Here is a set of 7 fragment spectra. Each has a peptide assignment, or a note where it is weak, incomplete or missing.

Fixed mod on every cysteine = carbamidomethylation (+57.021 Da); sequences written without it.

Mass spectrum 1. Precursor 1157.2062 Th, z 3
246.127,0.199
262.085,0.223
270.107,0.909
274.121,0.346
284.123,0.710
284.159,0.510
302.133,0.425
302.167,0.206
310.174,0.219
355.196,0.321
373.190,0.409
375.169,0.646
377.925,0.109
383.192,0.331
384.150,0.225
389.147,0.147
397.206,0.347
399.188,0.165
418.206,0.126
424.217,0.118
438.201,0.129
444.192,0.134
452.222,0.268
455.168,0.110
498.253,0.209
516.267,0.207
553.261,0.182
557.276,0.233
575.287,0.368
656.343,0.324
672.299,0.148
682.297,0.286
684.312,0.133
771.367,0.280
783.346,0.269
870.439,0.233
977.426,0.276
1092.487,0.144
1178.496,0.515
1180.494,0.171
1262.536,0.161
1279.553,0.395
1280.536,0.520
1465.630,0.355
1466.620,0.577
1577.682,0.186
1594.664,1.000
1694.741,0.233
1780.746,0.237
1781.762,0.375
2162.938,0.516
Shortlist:
1. DVSLTCLVVGFNPGDISVEWTSNGHTEENYK at M+2 (prob. 0.85)
2. DVSLTCLVVGFN(deam)PGDISVEWTSNGHTEENYK at M+1 (prob. 0.05)
PTMs: only the fixed ones; Residues the ladder does not order: D1-S3, L4-T5, C6-N12, P13-I16, S17-V18, S22-N23, G24-H25, Y30-K31
Annotated peaks for the leading candidate:
246.127,0.199 [int CL-CO]
262.085,0.223 [int TC]
270.107,0.909 [int PGD]
274.121,0.346 [int CL]
284.123,0.710 [b3-H2O]
284.159,0.510 [int SLT-H2O]
302.133,0.425 [b3]
302.167,0.206 [int SLT]
310.174,0.219 [y2]
355.196,0.321 [n/a]
373.190,0.409 [int CLV]
375.169,0.646 [int LTC]
377.925,0.109 [n/a]
383.192,0.331 [int PGDI]
384.150,0.225 [int NPGD]
389.147,0.147 [n/a]
397.206,0.347 [b4-H2O]
399.188,0.165 [n/a]
418.206,0.126 [int VGFN]
424.217,0.118 [y3]
438.201,0.129 [n/a]
444.192,0.134 [n/a]
452.222,0.268 [n/a]
455.168,0.110 [n/a]
498.253,0.209 [b5-H2O]
516.267,0.207 [b5]
553.261,0.182 [y4]
557.276,0.233 [n/a]
575.287,0.368 [n/a]
656.343,0.324 [n/a]
672.299,0.148 [n/a]
682.297,0.286 [y5]
684.312,0.133 [n/a]
771.367,0.280 [b7-H2O]
783.346,0.269 [y6]
870.439,0.233 [b8-H2O]
977.426,0.276 [y8]
1092.487,0.144 [n/a]
1178.496,0.515 [y10]
1180.494,0.171 [n/a]
1262.536,0.161 [y11-NH3]
1279.553,0.395 [y11]
1280.536,0.520 [n/a]
1465.630,0.355 [y12]
1466.620,0.577 [n/a]
1577.682,0.186 [n/a]
1594.664,1.000 [y13]
1694.741,0.233 [n/a]
1780.746,0.237 [y15]
1781.762,0.375 [y15 13C]
2162.938,0.516 [y19]

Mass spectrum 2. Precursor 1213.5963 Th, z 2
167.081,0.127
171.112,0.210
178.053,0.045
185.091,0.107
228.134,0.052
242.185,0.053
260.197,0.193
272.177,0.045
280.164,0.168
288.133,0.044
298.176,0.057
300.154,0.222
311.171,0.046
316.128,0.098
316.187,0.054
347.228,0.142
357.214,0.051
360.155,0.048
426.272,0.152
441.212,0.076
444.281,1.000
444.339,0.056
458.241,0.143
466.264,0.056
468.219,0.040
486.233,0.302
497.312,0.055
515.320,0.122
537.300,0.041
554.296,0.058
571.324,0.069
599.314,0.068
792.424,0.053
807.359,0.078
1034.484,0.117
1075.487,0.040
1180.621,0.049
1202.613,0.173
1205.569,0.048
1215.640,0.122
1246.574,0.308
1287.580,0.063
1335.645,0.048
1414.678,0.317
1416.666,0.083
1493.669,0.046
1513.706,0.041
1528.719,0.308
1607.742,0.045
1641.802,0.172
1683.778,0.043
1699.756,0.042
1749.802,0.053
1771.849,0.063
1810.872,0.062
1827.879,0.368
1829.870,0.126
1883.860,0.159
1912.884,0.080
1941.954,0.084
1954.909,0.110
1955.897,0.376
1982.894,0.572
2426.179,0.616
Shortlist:
1. GLEWIGEINPDSSTINYAPSLK, carrying a sodium ion in place of a proton (+21.982 Da) at an undetermined site (prob. 0.90)
Annotated peaks:
167.081,0.127 [int PS-H2O]
171.112,0.210 [b2]
178.053,0.045 [n/a]
185.091,0.107 [int PS]
228.134,0.052 [int IN]
242.185,0.053 [y2-H2O]
260.197,0.193 [y2]
272.177,0.045 [n/a]
280.164,0.168 [int PSL-H2O]
288.133,0.044 [int EW-CO]
298.176,0.057 [int PSL]
300.154,0.222 [b3]
311.171,0.046 [n/a]
316.128,0.098 [int EW]
316.187,0.054 [n/a]
347.228,0.142 [y3]
357.214,0.051 [n/a]
360.155,0.048 [n/a]
426.272,0.152 [y4-H2O]
441.212,0.076 [n/a]
444.281,1.000 [y4]
444.339,0.056 [n/a]
458.241,0.143 [a4]
466.264,0.056 [n/a]
468.219,0.040 [b4-H2O]
486.233,0.302 [b4]
497.312,0.055 [y5-H2O]
515.320,0.122 [y5]
537.300,0.041 [n/a]
554.296,0.058 [n/a]
571.324,0.069 [a5]
599.314,0.068 [b5]
792.424,0.053 [y7]
807.359,0.078 [n/a]
1034.484,0.117 [n/a]
1075.487,0.040 [n/a]
1180.621,0.049 [y11]
1202.613,0.173 [n/a]
1205.569,0.048 [n/a]
1215.640,0.122 [n/a]
1246.574,0.308 [b11]
1287.580,0.063 [n/a]
1335.645,0.048 [n/a]
1414.678,0.317 [y13]
1416.666,0.083 [n/a]
1493.669,0.046 [n/a]
1513.706,0.041 [n/a]
1528.719,0.308 [y14]
1607.742,0.045 [n/a]
1641.802,0.172 [y15]
1683.778,0.043 [n/a]
1699.756,0.042 [n/a]
1749.802,0.053 [n/a]
1771.849,0.063 [n/a]
1810.872,0.062 [n/a]
1827.879,0.368 [y17]
1829.870,0.126 [n/a]
1883.860,0.159 [n/a]
1912.884,0.080 [n/a]
1941.954,0.084 [n/a]
1954.909,0.110 [a18]
1955.897,0.376 [n/a]
1982.894,0.572 [b18]
2426.179,0.616 [p]

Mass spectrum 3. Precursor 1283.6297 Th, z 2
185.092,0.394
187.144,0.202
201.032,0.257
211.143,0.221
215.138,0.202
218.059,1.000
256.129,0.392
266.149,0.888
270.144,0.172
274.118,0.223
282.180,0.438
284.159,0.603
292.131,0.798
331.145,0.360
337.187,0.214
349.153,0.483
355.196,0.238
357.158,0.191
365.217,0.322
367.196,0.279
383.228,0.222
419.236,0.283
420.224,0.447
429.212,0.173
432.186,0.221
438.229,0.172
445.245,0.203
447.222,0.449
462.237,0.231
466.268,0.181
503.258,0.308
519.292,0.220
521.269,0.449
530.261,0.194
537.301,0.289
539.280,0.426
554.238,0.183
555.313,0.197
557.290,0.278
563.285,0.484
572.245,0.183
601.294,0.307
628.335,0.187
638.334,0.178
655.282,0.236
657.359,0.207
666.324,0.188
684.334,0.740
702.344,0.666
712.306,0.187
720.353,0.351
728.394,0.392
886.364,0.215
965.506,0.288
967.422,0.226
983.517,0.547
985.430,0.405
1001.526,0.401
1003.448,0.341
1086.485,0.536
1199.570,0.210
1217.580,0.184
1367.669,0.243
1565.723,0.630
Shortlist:
1. TTAPSVYPLAPVCGGTTGSSVTLGCL (prob. 0.90)
PTMs: only the fixed ones; Residues the ladder does not order: T1-V6, P8-A10, P11-V21, C25-L26
Annotated peaks:
185.092,0.394 [b2-H2O]
187.144,0.202 [n/a]
201.032,0.257 [n/a]
211.143,0.221 [n/a]
215.138,0.202 [n/a]
218.059,1.000 [n/a]
256.129,0.392 [b3-H2O]
266.149,0.888 [int PSV-H2O]
270.144,0.172 [int TAP]
274.118,0.223 [n/a]
282.180,0.438 [int PLA]
284.159,0.603 [int PSV]
292.131,0.798 [y2]
331.145,0.360 [y3-H2O]
337.187,0.214 [n/a]
349.153,0.483 [y3]
355.196,0.238 [int APSV]
357.158,0.191 [int PVC]
365.217,0.322 [n/a]
367.196,0.279 [n/a]
383.228,0.222 [n/a]
419.236,0.283 [n/a]
420.224,0.447 [n/a]
429.212,0.173 [n/a]
432.186,0.221 [int TLGC]
438.229,0.172 [n/a]
445.245,0.203 [int YPLA]
447.222,0.449 [int PSVY]
462.237,0.231 [y4]
466.268,0.181 [n/a]
503.258,0.308 [n/a]
519.292,0.220 [n/a]
521.269,0.449 [n/a]
530.261,0.194 [n/a]
537.301,0.289 [n/a]
539.280,0.426 [b6-H2O]
554.238,0.183 [n/a]
555.313,0.197 [n/a]
557.290,0.278 [b6]
563.285,0.484 [y5]
572.245,0.183 [int PVCGGT]
601.294,0.307 [n/a]
628.335,0.187 [n/a]
638.334,0.178 [int PLAPVC]
655.282,0.236 [n/a]
657.359,0.207 [int PSVYPL]
666.324,0.188 [n/a]
684.334,0.740 [n/a]
702.344,0.666 [b7-H2O]
712.306,0.187 [n/a]
720.353,0.351 [b7]
728.394,0.392 [n/a]
886.364,0.215 [n/a]
965.506,0.288 [n/a]
967.422,0.226 [n/a]
983.517,0.547 [b10-H2O]
985.430,0.405 [n/a]
1001.526,0.401 [b10]
1003.448,0.341 [n/a]
1086.485,0.536 [n/a]
1199.570,0.210 [n/a]
1217.580,0.184 [n/a]
1367.669,0.243 [n/a]
1565.723,0.630 [y16]

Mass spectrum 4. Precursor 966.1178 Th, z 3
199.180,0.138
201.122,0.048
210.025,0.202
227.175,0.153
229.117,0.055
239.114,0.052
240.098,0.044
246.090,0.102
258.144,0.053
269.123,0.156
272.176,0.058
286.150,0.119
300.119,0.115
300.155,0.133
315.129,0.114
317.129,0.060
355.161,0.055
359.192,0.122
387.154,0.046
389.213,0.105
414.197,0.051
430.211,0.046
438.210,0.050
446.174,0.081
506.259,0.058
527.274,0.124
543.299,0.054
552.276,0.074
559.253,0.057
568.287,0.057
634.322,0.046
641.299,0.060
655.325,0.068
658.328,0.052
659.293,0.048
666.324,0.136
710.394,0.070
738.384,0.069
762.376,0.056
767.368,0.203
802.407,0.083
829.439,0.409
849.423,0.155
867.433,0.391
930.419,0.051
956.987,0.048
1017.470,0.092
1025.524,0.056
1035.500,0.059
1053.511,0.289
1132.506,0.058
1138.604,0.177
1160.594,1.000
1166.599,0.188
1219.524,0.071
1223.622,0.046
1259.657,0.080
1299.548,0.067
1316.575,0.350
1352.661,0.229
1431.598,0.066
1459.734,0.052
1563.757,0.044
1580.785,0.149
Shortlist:
1. Q(deam)RPGQGLEWIGEIDPSDSYTNYNQK (prob. 0.98)
PTMs: deamidation on Q1; Residues the ladder does not order: Q1-R2, P3-Q5, G6-L7, N23-K25
Annotated peaks:
199.180,0.138 [n/a]
201.122,0.048 [int ID-CO]
210.025,0.202 [n/a]
227.175,0.153 [n/a]
229.117,0.055 [int ID]
239.114,0.052 [n/a]
240.098,0.044 [n/a]
246.090,0.102 [n/a]
258.144,0.053 [y2-NH3]
269.123,0.156 [b2-NH3]
272.176,0.058 [n/a]
286.150,0.119 [b2]
300.119,0.115 [int DPS]
300.155,0.133 [int GLE]
315.129,0.114 [n/a]
317.129,0.060 [n/a]
355.161,0.055 [n/a]
359.192,0.122 [n/a]
387.154,0.046 [int PSDS]
389.213,0.105 [y3]
414.197,0.051 [n/a]
430.211,0.046 [n/a]
438.210,0.050 [n/a]
446.174,0.081 [n/a]
506.259,0.058 [n/a]
527.274,0.124 [n/a]
543.299,0.054 [n/a]
552.276,0.074 [y4]
559.253,0.057 [n/a]
568.287,0.057 [b5]
634.322,0.046 [n/a]
641.299,0.060 [n/a]
655.325,0.068 [n/a]
658.328,0.052 [n/a]
659.293,0.048 [n/a]
666.324,0.136 [y5]
710.394,0.070 [a7]
738.384,0.069 [b7]
762.376,0.056 [n/a]
767.368,0.203 [y6]
802.407,0.083 [n/a]
829.439,0.409 [n/a]
849.423,0.155 [b8-H2O]
867.433,0.391 [b8]
930.419,0.051 [y7]
956.987,0.048 [n/a]
1017.470,0.092 [y8]
1025.524,0.056 [a9]
1035.500,0.059 [b9-H2O]
1053.511,0.289 [b9]
1132.506,0.058 [y9]
1138.604,0.177 [a10]
1160.594,1.000 [n/a]
1166.599,0.188 [b10]
1219.524,0.071 [y10]
1223.622,0.046 [b11]
1259.657,0.080 [n/a]
1299.548,0.067 [y11-NH3]
1316.575,0.350 [y11]
1352.661,0.229 [b12]
1431.598,0.066 [y12]
1459.734,0.052 [n/a]
1563.757,0.044 [b14-NH3]
1580.785,0.149 [b14]

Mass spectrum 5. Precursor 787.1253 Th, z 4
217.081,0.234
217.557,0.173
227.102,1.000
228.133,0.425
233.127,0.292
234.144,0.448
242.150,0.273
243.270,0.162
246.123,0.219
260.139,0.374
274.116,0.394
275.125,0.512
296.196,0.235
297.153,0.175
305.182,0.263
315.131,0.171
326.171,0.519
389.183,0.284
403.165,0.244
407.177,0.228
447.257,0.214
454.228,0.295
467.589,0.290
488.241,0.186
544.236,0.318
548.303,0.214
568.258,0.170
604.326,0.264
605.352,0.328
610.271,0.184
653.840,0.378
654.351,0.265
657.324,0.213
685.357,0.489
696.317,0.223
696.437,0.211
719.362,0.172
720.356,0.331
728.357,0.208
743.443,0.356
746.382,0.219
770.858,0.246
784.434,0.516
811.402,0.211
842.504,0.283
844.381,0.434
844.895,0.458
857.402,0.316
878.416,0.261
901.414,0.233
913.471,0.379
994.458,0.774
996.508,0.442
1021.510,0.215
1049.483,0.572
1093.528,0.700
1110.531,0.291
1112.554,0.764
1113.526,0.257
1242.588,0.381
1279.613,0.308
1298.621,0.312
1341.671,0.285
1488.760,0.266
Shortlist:
1. LTVDTDSWLQGEIFTCSVVHEALHNHH (prob. 0.90)
PTMs: only the fixed ones; Residues the ladder does not order: L1-I13, T15-C16, S17-V18, N25-H27
Annotated peaks:
217.081,0.234 [n/a]
217.557,0.173 [n/a]
227.102,1.000 [n/a]
228.133,0.425 [n/a]
233.127,0.292 [n/a]
234.144,0.448 [n/a]
242.150,0.273 [n/a]
243.270,0.162 [n/a]
246.123,0.219 [n/a]
260.139,0.374 [n/a]
274.116,0.394 [n/a]
275.125,0.512 [y2-H2O]
296.196,0.235 [b3-H2O]
297.153,0.175 [n/a]
305.182,0.263 [n/a]
315.131,0.171 [int QGE]
326.171,0.519 [n/a]
389.183,0.284 [n/a]
403.165,0.244 [n/a]
407.177,0.228 [y3]
447.257,0.214 [n/a]
454.228,0.295 [n/a]
467.589,0.290 [n/a]
488.241,0.186 [n/a]
544.236,0.318 [y4]
548.303,0.214 [n/a]
568.258,0.170 [n/a]
604.326,0.264 [n/a]
605.352,0.328 [n/a]
610.271,0.184 [n/a]
653.840,0.378 [n/a]
654.351,0.265 [n/a]
657.324,0.213 [y5]
685.357,0.489 [n/a]
696.317,0.223 [n/a]
696.437,0.211 [n/a]
719.362,0.172 [n/a]
720.356,0.331 [n/a]
728.357,0.208 [y6]
743.443,0.356 [n/a]
746.382,0.219 [n/a]
770.858,0.246 [y13²⁺]
784.434,0.516 [n/a]
811.402,0.211 [n/a]
842.504,0.283 [n/a]
844.381,0.434 [y14²⁺]
844.895,0.458 [n/a]
857.402,0.316 [y7]
878.416,0.261 [n/a]
901.414,0.233 [n/a]
913.471,0.379 [n/a]
994.458,0.774 [y8]
996.508,0.442 [n/a]
1021.510,0.215 [n/a]
1049.483,0.572 [y18-NH3²⁺]
1093.528,0.700 [y9]
1110.531,0.291 [n/a]
1112.554,0.764 [n/a]
1113.526,0.257 [n/a]
1242.588,0.381 [y21-NH3²⁺]
1279.613,0.308 [y11]
1298.621,0.312 [n/a]
1341.671,0.285 [n/a]
1488.760,0.266 [n/a]

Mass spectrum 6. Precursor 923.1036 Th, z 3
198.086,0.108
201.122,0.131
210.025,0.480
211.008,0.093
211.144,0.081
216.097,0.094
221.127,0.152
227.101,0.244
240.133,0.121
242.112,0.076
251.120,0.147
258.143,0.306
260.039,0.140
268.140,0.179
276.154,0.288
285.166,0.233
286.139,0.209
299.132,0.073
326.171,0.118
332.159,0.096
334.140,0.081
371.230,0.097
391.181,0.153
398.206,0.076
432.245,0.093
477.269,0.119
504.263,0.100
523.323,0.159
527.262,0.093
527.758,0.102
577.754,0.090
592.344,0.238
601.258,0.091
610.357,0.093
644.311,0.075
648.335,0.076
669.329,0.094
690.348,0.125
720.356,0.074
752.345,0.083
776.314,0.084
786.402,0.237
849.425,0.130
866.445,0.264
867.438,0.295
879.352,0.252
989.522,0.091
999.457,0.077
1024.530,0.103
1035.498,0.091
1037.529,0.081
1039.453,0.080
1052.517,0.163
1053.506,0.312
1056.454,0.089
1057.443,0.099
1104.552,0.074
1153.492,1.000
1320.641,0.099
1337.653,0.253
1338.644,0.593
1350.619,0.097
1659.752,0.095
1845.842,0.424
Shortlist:
1. QRPGQGLEWIGDIYPGSGSTNYN(deam)EK (prob. 0.75)
2. QRPGQ(deam)GLEWIGDIYPGSGSTNYNEK (prob. 0.05)
3. other (prob. 0.20)
Annotated peaks for the leading candidate:
198.086,0.108 [n/a]
201.122,0.131 [n/a]
210.025,0.480 [n/a]
211.008,0.093 [n/a]
211.144,0.081 [n/a]
216.097,0.094 [n/a]
221.127,0.152 [n/a]
227.101,0.244 [n/a]
240.133,0.121 [n/a]
242.112,0.076 [int PGS]
251.120,0.147 [n/a]
258.143,0.306 [y2-H2O]
260.039,0.140 [n/a]
268.140,0.179 [b2-NH3]
276.154,0.288 [y2]
285.166,0.233 [b2]
286.139,0.209 [int IGD]
299.132,0.073 [int PGSG]
326.171,0.118 [n/a]
332.159,0.096 [n/a]
334.140,0.081 [n/a]
371.230,0.097 [n/a]
391.181,0.153 [y3]
398.206,0.076 [n/a]
432.245,0.093 [n/a]
477.269,0.119 [n/a]
504.263,0.100 [n/a]
523.323,0.159 [n/a]
527.262,0.093 [n/a]
527.758,0.102 [n/a]
577.754,0.090 [y11²⁺]
592.344,0.238 [n/a]
601.258,0.091 [n/a]
610.357,0.093 [n/a]
644.311,0.075 [n/a]
648.335,0.076 [n/a]
669.329,0.094 [b12²⁺]
690.348,0.125 [n/a]
720.356,0.074 [n/a]
752.345,0.083 [n/a]
776.314,0.084 [n/a]
786.402,0.237 [n/a]
849.425,0.130 [b8-NH3]
866.445,0.264 [b8]
867.438,0.295 [n/a]
879.352,0.252 [n/a]
989.522,0.091 [n/a]
999.457,0.077 [n/a]
1024.530,0.103 [a9]
1035.498,0.091 [b9-NH3]
1037.529,0.081 [n/a]
1039.453,0.080 [n/a]
1052.517,0.163 [b9]
1053.506,0.312 [n/a]
1056.454,0.089 [n/a]
1057.443,0.099 [y10]
1104.552,0.074 [n/a]
1153.492,1.000 [n/a]
1320.641,0.099 [n/a]
1337.653,0.253 [b12]
1338.644,0.593 [n/a]
1350.619,0.097 [n/a]
1659.752,0.095 [n/a]
1845.842,0.424 [n/a]

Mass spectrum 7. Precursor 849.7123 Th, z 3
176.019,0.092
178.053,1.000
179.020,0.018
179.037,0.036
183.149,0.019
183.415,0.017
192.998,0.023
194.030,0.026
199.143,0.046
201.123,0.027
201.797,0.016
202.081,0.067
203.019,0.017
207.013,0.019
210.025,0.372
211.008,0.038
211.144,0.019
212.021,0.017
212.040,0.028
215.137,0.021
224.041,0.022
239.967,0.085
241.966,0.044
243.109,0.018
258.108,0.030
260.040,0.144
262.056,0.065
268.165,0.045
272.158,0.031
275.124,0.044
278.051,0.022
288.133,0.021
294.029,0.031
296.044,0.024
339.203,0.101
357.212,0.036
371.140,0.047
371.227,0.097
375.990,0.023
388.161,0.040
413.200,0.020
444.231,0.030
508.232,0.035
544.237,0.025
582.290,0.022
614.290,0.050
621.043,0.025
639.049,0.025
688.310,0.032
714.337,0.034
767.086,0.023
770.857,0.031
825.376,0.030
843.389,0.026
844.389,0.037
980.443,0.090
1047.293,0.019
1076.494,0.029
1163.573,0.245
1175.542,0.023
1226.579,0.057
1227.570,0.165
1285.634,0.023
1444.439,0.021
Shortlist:
1. SNWEAGNTFTCSVLHEGLHNHH (prob. 0.90)
PTMs: only the fixed ones; Residues the ladder does not order: S1-N2, E4-T8, T10-L14, G17-L18, H19-H22
Annotated peaks:
176.019,0.092 [n/a]
178.053,1.000 [n/a]
179.020,0.018 [n/a]
179.037,0.036 [n/a]
183.149,0.019 [n/a]
183.415,0.017 [n/a]
192.998,0.023 [n/a]
194.030,0.026 [n/a]
199.143,0.046 [n/a]
201.123,0.027 [n/a]
201.797,0.016 [n/a]
202.081,0.067 [b2]
203.019,0.017 [n/a]
207.013,0.019 [n/a]
210.025,0.372 [n/a]
211.008,0.038 [n/a]
211.144,0.019 [n/a]
212.021,0.017 [n/a]
212.040,0.028 [n/a]
215.137,0.021 [n/a]
224.041,0.022 [n/a]
239.967,0.085 [n/a]
241.966,0.044 [n/a]
243.109,0.018 [n/a]
258.108,0.030 [n/a]
260.040,0.144 [n/a]
262.056,0.065 [n/a]
268.165,0.045 [n/a]
272.158,0.031 [n/a]
275.124,0.044 [y2-H2O]
278.051,0.022 [n/a]
288.133,0.021 [n/a]
294.029,0.031 [n/a]
296.044,0.024 [n/a]
339.203,0.101 [n/a]
357.212,0.036 [n/a]
371.140,0.047 [n/a]
371.227,0.097 [n/a]
375.990,0.023 [n/a]
388.161,0.040 [b3]
413.200,0.020 [n/a]
444.231,0.030 [n/a]
508.232,0.035 [n/a]
544.237,0.025 [y4]
582.290,0.022 [n/a]
614.290,0.050 [n/a]
621.043,0.025 [n/a]
639.049,0.025 [n/a]
688.310,0.032 [n/a]
714.337,0.034 [y6]
767.086,0.023 [n/a]
770.857,0.031 [y13²⁺]
825.376,0.030 [y7-H2O]
843.389,0.026 [y7]
844.389,0.037 [y14²⁺]
980.443,0.090 [y8]
1047.293,0.019 [n/a]
1076.494,0.029 [y9-NH3]
1163.573,0.245 [n/a]
1175.542,0.023 [n/a]
1226.579,0.057 [n/a]
1227.570,0.165 [n/a]
1285.634,0.023 [n/a]
1444.439,0.021 [n/a]

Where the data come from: Sample origin: Mus musculus. The study examines how loss of the IQ-motif protein IQCN causes sperm head defects and fertilization failure. Calmodulin was immunoprecipitated from testes of wild-type and Iqcn knockout mice (two per group) and co-precipitated proteins were quantified label-free by LC-MS to find calmodulin-binding proteins altered by IQCN loss. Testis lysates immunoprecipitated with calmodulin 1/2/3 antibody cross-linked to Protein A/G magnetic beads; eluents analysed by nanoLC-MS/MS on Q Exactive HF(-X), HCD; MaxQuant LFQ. Digestion enzyme: trypsin. The data come from Q Exactive HF. Where isotope peaks gave a fragment's charge, it was converted to its singly charged m/z.